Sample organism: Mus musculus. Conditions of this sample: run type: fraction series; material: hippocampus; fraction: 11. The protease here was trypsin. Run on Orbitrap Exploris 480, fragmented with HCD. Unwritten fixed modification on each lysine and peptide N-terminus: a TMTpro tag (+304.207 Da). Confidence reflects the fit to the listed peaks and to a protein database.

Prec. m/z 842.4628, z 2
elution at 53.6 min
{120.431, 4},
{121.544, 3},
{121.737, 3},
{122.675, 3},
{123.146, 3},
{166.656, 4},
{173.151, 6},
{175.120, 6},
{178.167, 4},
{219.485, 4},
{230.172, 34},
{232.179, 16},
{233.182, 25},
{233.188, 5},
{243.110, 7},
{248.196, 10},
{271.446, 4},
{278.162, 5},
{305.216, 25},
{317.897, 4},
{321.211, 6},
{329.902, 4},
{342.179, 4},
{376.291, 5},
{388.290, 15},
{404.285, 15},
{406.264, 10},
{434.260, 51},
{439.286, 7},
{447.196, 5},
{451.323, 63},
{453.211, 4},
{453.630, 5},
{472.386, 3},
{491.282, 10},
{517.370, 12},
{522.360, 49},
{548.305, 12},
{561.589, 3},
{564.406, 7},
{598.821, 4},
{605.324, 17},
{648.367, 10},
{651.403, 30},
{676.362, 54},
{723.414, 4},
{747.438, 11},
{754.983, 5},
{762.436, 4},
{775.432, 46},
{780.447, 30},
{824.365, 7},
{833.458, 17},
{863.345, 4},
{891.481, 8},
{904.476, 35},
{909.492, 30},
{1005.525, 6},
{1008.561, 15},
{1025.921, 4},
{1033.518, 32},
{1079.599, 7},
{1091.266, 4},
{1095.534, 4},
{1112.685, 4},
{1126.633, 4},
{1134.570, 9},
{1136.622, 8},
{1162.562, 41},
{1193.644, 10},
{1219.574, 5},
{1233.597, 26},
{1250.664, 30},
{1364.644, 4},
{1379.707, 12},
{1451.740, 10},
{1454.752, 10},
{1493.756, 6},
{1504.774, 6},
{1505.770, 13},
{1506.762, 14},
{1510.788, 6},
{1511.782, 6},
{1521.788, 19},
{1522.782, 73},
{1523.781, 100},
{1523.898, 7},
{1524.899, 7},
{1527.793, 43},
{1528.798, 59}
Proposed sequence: EGGGAVEEEAK - high, 99%
Modified residues: only the fixed ones
Elemental formula: C59[13C]14H120N14[15N]4O26
Calculated monoisotopic mass: 1682.8972 Da
Error: +8.2 ppm
Explained intensity: 51%
Cleavages seen: 10 of 10
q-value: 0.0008
From protein: SWI/SNF complex subunit SMARCC2 (Smarcc2, Q6PDG5)
Position in protein: 777-787
Identified fragments: 451.323 [y1] | 522.360 [y2] | 651.403 [y3] | 780.447 [y4] | 909.492 [y5] | 1008.561 [y6] | 1079.599 [y7] | 1136.622 [y8] | 1193.644 [y9] | 1250.664 [y10] | 434.260 [b1] | 491.282 [b2] | 548.305 [b3] | 605.324 [b4] | 676.362 [b5] | 775.432 [b6] | 904.476 [b7] | 1033.518 [b8] | 1162.562 [b9] | 1233.597 [b10] | 762.436 [y4-H2O] | 891.481 [y5-H2O] | 406.264 [a1] | 648.367 [a5] | 747.438 [a6] | 1005.525 [a8] | 1134.570 [a9] | 833.458 [precursor-H2O 2+] | 243.110 [GGGA internal] | 305.216 [whole tag]